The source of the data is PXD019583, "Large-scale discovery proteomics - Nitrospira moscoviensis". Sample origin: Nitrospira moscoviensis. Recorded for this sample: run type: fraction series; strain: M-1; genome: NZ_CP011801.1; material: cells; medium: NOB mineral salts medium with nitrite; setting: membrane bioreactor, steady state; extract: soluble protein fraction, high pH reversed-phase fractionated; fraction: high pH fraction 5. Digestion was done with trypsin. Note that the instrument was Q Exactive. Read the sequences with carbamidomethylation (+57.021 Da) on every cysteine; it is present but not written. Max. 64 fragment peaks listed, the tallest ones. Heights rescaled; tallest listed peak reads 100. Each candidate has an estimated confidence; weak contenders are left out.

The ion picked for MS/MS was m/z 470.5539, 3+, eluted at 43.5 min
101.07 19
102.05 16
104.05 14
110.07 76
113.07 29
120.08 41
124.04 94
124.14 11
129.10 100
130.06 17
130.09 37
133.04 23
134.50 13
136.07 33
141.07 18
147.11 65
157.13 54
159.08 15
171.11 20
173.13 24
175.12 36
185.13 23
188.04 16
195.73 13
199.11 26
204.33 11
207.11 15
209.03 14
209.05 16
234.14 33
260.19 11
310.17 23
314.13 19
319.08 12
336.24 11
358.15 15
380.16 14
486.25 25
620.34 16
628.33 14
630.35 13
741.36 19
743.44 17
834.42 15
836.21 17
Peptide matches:
1) GM(ox)SFHDVCLLSK (confidence 90%)
Modifications: oxidation on M2 | Elemental formula: C60H96N16O19S2 | Monoisotopic mass: 1408.6479 Da | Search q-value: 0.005 | Protein match: Cyclic pyranopterin monophosphate synthase (moaC, A0A0K2GAF4) | Protein positions: 141-152 | Measured neutral mass: 1408.640 Da | Order taken from the database: G1-F4, H5-V7, C8-L10
What each peak is: 104.05: imm(M) | 110.07: imm(H) | 120.08: imm(F) | 129.10: y1-H2O | 130.09: y1-NH3 | 133.04: imm(C(cam)) | 141.07: b2-CH4SO | 147.11: y1 | 234.14: y2 | 486.25: y8^2 | 620.34: y5